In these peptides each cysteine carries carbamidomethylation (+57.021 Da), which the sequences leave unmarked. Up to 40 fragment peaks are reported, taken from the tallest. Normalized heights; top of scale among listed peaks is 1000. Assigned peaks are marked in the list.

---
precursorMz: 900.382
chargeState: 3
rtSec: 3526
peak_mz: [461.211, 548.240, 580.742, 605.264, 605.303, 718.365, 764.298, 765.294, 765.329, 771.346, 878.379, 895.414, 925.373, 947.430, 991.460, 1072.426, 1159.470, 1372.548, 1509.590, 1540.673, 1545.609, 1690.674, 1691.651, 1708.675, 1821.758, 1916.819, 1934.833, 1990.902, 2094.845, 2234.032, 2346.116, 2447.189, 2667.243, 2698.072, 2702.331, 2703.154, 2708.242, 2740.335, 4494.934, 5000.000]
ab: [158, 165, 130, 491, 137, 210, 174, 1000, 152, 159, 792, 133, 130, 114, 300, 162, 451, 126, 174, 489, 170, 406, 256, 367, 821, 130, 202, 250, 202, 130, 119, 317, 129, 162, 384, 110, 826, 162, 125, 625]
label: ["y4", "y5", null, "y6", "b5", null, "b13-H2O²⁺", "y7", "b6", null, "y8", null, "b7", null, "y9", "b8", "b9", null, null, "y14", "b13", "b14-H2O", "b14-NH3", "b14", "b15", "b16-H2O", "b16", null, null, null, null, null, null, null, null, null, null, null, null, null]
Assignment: HEPLQCCFSPDSSYILCGSGDNR (firm)
Theoretical neutral mass: 2698.1210 Da
Matched intensity: 60%
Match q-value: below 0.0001
Measured neutral mass: 2698.124 Da
Order not shown by the fragments: H1-Q5, P10-S13, G20-R23

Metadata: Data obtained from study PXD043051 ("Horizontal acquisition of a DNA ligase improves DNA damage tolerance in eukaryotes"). Source organism: Adineta vaga. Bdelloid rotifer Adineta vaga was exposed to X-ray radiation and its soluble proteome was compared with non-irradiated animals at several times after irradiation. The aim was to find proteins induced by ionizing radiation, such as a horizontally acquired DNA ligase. Recorded for this sample: material: whole animal soluble protein extract. Peptides were generated by digestion with trypsin. MS/MS acquired on timsTOF Pro.